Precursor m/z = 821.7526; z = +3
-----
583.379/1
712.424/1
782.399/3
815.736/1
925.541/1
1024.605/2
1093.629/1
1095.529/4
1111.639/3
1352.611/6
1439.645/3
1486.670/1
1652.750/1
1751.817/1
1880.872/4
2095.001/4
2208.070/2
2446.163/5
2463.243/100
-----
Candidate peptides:
  VGVIK[+86.0368]EVNVSPC[+57.0215]PTDPC[+57.0215]QLHK, 80%
Assignments: 782.399: y6, 1095.529: y9 +PTD, 1352.611: y11 +PC[+57.0215], 1439.645: y12 +S, 1652.750: y14 +NV, 1751.817: y15 +V, 1880.872: y16 +E, 2095.001: y17 +K[+86.0368], 2208.070: y18 +I, 583.379: b5, 712.424: b6 +E, 925.541: b8 +VN, 1024.605: b9 +V, 1111.639: b10 +S, 1093.629: b10-18, 2463.243: precursor

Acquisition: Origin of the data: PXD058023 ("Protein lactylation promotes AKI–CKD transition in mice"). The sample was taken from Mus musculus. Sample conditions: material: kidney. The enzyme used for digestion was trypsin. Run on timsTOF Pro. Fragment peaks have been charge-reduced to 1+ wherever their charge could be determined.